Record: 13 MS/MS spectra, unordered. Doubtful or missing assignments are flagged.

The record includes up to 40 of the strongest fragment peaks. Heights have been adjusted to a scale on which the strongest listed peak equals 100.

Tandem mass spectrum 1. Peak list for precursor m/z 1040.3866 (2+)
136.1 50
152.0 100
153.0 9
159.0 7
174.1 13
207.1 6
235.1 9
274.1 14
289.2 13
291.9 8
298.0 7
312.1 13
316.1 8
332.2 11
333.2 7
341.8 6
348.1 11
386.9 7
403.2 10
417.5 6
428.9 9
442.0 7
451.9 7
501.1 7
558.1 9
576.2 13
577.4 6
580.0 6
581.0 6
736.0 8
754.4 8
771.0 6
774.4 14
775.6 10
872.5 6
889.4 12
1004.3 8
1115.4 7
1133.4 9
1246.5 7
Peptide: FSGEEGEIEDDES(ph)GTENR [85%]; or FSGEEGEIEDDESGT(ph)ENR [10%]
Modifications: phosphorylation on S13
Residues the ladder does not order: F1-S2, E4-E7, I8-D11, E12-S13, G14-E16, N17-R18
Fragment matches under the best match: [(289.2, "y2"), (576.2, "y5"), (872.5, "y7"), (235.1, "b2"), (291.9, "b3"), (736.0, "b7"), (136.1, "y2-H2O++"), (501.1, "y4-H2O"), (774.4, "y7-H3PO4"), (889.4, "y8-H3PO4"), (1004.3, "y9-H3PO4"), (1133.4, "y10-H3PO4"), (1246.5, "y11-H3PO4"), (274.1, "b3-H2O"), (403.2, "b4-H2O"), (207.1, "a2"), (577.4, "y5 iso1")]

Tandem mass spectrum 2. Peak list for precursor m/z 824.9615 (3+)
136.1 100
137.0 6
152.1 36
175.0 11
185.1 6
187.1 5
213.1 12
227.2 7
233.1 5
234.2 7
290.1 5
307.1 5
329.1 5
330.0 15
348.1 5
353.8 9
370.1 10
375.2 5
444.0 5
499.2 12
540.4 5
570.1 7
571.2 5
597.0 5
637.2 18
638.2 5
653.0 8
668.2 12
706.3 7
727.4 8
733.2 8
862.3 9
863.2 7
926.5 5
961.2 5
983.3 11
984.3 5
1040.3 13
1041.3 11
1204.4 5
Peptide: S(ph)YHEAYEPDYGGGYS(ph)PSYDR [98%]
Modifications: phosphorylation on S1 and phosphorylation on S15
Residues the ladder does not order: S1-E4, A5-S15, P16-S17
Fragment matches: [(175.0, "y1"), (290.1, "y2"), (227.2, "y3++"), (637.2, "y5"), (597.0, "b4"), (706.3, "y6-H3PO4"), (353.8, "y6-H3PO4++"), (926.5, "y8-H3PO4"), (983.3, "y9-H3PO4"), (233.1, "b2-H3PO4"), (370.1, "b3-H3PO4"), (499.2, "b4-H3PO4"), (733.2, "b6-H3PO4"), (862.3, "b7-H3PO4"), (668.2, "b5 or b10++"), (1040.3, "y10-H3PO4 or b8-NH3"), (136.1, "immonium Y"), (638.2, "y5 iso1"), (984.3, "y9-H3PO4 iso1")]

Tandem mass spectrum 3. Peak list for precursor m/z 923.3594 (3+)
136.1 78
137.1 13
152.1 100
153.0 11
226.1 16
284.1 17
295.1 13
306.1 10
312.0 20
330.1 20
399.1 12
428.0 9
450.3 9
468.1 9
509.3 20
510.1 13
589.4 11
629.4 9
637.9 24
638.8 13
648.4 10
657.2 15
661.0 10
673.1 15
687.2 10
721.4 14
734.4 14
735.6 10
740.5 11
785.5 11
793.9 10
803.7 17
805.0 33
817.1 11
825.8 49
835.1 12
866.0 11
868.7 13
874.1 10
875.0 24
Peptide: no peptide assigned

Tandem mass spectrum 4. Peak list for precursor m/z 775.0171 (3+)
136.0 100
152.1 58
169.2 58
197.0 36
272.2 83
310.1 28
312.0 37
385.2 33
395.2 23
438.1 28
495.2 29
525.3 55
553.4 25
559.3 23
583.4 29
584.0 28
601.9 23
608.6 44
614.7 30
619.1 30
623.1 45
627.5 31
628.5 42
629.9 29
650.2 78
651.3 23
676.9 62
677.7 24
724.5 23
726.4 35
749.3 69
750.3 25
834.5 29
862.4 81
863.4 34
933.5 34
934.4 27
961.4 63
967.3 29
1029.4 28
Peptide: no peptide assigned

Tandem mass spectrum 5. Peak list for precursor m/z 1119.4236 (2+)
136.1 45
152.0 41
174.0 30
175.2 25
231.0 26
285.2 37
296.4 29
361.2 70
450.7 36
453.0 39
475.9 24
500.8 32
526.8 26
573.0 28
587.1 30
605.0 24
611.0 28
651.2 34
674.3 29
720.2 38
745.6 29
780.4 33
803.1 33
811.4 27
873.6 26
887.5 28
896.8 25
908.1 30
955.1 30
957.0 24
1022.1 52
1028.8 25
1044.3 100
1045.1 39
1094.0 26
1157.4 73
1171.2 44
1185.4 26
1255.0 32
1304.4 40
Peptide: unassigned

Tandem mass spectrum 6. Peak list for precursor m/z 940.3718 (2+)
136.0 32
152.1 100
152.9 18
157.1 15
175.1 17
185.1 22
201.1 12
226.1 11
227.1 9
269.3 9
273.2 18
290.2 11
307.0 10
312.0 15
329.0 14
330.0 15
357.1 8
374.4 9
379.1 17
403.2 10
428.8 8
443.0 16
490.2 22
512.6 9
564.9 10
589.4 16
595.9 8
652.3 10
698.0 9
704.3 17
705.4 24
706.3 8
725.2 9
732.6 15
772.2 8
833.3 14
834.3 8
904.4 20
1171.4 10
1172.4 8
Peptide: unidentified

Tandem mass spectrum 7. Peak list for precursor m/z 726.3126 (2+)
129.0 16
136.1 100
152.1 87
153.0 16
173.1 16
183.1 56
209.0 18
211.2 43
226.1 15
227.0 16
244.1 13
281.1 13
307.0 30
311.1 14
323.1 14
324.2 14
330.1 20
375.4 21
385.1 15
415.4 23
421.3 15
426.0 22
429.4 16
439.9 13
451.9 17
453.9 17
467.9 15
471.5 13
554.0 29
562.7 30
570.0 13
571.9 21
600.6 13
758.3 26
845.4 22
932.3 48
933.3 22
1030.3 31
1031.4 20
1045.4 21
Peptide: not identified

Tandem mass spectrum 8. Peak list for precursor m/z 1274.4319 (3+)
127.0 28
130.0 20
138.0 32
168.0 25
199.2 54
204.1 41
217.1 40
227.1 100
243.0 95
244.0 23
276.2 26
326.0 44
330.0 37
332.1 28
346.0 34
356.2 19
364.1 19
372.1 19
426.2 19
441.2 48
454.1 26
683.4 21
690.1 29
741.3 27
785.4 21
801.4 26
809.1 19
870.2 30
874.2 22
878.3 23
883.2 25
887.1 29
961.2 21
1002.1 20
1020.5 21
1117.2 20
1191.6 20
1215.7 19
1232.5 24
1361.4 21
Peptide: unknown

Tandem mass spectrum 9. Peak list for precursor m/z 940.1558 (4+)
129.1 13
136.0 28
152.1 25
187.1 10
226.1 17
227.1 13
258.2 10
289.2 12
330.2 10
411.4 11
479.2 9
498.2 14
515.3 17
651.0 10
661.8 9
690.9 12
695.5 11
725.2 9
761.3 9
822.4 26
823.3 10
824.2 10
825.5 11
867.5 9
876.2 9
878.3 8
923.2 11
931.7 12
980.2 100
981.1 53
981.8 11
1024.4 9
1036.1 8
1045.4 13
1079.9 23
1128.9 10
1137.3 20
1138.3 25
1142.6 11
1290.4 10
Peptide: none found

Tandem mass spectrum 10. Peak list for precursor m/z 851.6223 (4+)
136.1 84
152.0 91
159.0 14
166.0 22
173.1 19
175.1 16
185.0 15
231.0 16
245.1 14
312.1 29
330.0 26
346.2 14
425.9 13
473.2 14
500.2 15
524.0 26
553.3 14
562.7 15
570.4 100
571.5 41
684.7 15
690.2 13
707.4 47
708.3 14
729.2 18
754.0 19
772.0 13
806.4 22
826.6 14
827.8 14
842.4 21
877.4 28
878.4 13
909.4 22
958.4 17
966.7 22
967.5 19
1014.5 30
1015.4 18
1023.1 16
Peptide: GTFSDQELDAQS(ph)LDDEDDSLQHAVHPALNR [40%]; or GTFS(ph)DQELDAQSLDDEDDSLQHAVHPALNR [35%]; or GTFSDQELDAQSLDDEDDS(ph)LQHAVHPALNR [10%]; or something else [15%]
Fragment matches under the best match: [(175.1, "y1"), (473.2, "y4"), (570.4, "y5"), (707.4, "y6"), (806.4, "y7"), (877.4, "y8"), (1014.5, "y9"), (909.4, "y16++"), (966.7, "y17++"), (1023.1, "y18++"), (159.0, "b2"), (553.3, "y5-NH3"), (571.5, "y5 iso1"), (708.3, "y6 iso1"), (1015.4, "y9 iso1")]

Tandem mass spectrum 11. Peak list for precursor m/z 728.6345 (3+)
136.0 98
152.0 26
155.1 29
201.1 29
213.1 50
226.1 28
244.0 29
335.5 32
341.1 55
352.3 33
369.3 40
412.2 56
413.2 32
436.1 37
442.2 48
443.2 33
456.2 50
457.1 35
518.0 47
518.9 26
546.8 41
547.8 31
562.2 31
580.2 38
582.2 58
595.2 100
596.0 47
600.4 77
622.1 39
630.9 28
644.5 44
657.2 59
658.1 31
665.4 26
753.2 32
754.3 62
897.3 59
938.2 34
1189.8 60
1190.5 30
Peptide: unidentified

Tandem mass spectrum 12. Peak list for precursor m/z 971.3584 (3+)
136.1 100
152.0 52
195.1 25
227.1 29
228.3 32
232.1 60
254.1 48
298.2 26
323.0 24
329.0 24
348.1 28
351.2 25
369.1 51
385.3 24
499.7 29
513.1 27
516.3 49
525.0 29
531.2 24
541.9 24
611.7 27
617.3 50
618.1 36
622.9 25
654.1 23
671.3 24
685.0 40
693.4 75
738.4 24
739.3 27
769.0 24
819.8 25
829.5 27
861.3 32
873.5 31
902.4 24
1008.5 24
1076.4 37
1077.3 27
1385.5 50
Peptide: unassigned

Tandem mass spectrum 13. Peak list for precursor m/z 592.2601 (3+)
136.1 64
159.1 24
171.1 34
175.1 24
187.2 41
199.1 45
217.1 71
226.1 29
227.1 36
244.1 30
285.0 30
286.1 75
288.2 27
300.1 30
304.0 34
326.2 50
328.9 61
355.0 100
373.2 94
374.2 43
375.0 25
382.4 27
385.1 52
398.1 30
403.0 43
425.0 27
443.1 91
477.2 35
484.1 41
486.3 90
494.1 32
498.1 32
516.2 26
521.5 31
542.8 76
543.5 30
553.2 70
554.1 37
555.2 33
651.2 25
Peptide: TDSVIIADQT(ph)PT(ph)PTR [90%]; or TDSVIIADQT(ph)PTPT(ph)R [10%]
Modifications: phosphorylation on T10 and phosphorylation on T12
Residues the ladder does not order: T1-D2, I6-T10, P11-T12, P13-T14
Fragment matches under the best match: [(175.1, "y1"), (373.2, "y3"), (651.2, "y5"), (217.1, "b2"), (304.0, "b3"), (403.0, "b4"), (516.2, "b5"), (553.2, "y5-H3PO4")]

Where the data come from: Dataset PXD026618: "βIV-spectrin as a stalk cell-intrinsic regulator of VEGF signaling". Taxon: Mus musculus. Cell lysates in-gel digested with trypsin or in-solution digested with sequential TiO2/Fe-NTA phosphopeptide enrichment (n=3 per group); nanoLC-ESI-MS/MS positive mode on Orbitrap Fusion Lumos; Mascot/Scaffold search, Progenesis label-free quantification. Instrument of acquisition: Orbitrap Fusion Lumos. Fragment m/z values are accurate only to about 0.5.